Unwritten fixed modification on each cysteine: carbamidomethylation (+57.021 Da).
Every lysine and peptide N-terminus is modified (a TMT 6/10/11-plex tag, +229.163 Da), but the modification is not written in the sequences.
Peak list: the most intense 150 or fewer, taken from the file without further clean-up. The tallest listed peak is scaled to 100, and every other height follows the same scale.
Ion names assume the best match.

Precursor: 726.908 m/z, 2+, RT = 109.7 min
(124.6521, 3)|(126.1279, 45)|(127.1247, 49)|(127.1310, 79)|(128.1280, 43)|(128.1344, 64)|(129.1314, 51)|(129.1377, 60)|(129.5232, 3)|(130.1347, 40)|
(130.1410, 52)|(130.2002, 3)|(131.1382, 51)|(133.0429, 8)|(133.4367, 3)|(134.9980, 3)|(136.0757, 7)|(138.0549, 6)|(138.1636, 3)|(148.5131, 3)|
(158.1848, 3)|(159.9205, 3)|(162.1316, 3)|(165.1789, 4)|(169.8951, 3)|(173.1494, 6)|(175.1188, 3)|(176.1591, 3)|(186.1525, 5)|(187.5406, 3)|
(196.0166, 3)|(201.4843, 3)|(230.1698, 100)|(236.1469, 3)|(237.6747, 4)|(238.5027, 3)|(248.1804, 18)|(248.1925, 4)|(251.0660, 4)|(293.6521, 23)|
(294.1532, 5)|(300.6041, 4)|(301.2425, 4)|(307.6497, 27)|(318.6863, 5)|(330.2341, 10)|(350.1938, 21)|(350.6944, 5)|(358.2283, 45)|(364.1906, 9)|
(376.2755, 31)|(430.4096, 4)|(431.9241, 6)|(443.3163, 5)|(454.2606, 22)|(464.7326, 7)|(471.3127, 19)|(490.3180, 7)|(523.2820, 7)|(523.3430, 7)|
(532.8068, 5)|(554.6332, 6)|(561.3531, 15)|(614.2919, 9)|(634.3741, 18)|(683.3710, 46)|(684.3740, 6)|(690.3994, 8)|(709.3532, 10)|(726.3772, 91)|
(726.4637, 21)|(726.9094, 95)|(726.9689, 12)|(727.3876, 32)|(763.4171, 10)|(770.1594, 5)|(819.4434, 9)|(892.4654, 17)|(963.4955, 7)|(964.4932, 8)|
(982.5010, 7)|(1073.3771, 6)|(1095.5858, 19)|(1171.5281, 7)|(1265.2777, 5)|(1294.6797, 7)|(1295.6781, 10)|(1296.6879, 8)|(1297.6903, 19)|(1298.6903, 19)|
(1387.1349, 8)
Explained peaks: 376.2755 y1 +K; 490.3180 y2 +N; 561.3531 y3 +A; 690.3994 y4 +E; 819.4434 y5 +E; 982.5010 y6 +Y; 1095.5858 y7 +I; 358.2283 b1 +Q; 471.3127 b2 +I; 634.3741 b3 +Y; 763.4171 b4 +E; 892.4654 b5 +E; 963.4955 b6 +A; 964.4932 y6-H2O; 330.2341 a1; 443.3163 a2; 726.9094 parent 2+; 136.0757 imm. Y; 230.1698 intact tag; 126.1279 tag reporter; 127.1247 tag reporter; 127.1310 tag reporter; 128.1280 tag reporter; 128.1344 tag reporter; 129.1314 tag reporter; 129.1377 tag reporter; 130.1347 tag reporter; 130.1410 tag reporter; 131.1382 tag reporter
Candidate sequences: {"QIYEEANK": 0.99}
Modified residues: only the fixed ones
Elemental formula: C59[13C]8H107N13[15N]2O20
Calculated mass: 1451.8026 Da
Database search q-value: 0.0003
Protein: Crooked neck-like protein 1 (CRNKL1, Q9BZJ0)
Species: Homo sapiens

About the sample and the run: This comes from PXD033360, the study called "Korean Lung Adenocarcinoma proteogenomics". The sample is from Homo sapiens. The sample: material: lung tissue; clinical group: never-smoker lung adenocarcinoma without EGFR or ALK alteration; extract: tryptic peptides, high-pH reversed-phase fraction, global proteome; fraction: 8. Digested with trypsin. Peptides were fragmented with HCD and the spectra were recorded on Q Exactive.